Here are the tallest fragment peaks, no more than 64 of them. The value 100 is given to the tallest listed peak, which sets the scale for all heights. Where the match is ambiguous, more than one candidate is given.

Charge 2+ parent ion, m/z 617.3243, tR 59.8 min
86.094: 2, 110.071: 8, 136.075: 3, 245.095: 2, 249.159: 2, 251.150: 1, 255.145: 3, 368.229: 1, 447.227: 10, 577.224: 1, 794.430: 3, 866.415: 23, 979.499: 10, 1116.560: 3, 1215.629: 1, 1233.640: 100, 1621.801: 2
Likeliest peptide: YLGRFNDIHV (prob. 90%)
Modified residues: none; Chemical formula: C57H84N16O15; Calculated monoisotopic mass: 1232.6302 Da; Precursor error: +3.1 ppm; Share of listed intensity explained: 88%; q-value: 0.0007; Protein: Sister chromatid cohesion protein PDS5 homolog B (PDS5B, Q9NTI5); Measured neutral mass: 1232.634 Da
Matched peaks:
255.145  y2
368.229  y3
866.415  b7
979.499  b8
1116.560  b9
249.159  a2
1233.640  parent
86.094  imm. L/I
110.071  imm. H
136.075  imm. Y

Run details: The sample derives from Homo sapiens. The sample: run type: fraction series; strain: SK-N-MC expressing HLA-A*02:01; material: cells; health: Ewing sarcoma; treatment: untreated; extract: HLA class I peptides (bb7.2 immunoprecipitation); fraction: 3. Which protease was used? None; the peptides were measured undigested. These spectra were measured on Orbitrap Fusion.